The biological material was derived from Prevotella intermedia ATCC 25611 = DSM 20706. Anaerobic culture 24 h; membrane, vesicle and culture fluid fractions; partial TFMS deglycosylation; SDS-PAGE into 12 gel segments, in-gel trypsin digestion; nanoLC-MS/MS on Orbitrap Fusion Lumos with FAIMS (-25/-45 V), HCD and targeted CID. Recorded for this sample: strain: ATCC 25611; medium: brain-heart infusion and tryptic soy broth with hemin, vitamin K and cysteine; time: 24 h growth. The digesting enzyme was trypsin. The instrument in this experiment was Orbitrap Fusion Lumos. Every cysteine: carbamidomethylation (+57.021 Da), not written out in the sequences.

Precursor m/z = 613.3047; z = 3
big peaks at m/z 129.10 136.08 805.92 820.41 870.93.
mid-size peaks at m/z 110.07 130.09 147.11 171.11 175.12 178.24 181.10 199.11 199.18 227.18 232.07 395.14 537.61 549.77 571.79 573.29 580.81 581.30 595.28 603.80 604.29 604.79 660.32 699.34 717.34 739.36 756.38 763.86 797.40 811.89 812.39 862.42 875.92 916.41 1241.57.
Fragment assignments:
175.12 y_1 +R
573.29 y_5
660.32 y_6 +S
717.34 y_7 +G
1241.57 y_12
699.34 y_13^2 +R
820.41 y_15^2 +IE
870.93 y_16^2 +T
199.11 b_2 +PT
763.86 b_15^2
811.89 y_15-17^2
862.42 y_16-17^2
181.10 b_2-18
171.11 a_2
110.07 imm(H)
812.39 y_15-17^2 isotope
Shortlist:
  PTIERPAQNNGSFGGHR (0.99)
Elemental formula: C77H120N28O25 | Precursor error: -3.1 ppm | Backbone bonds with an ion: 9 of 16 | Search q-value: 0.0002 | Specificity: one end was not made by the enzyme | Stretches of unproven order: I3-E4, P6-N10, F13-G15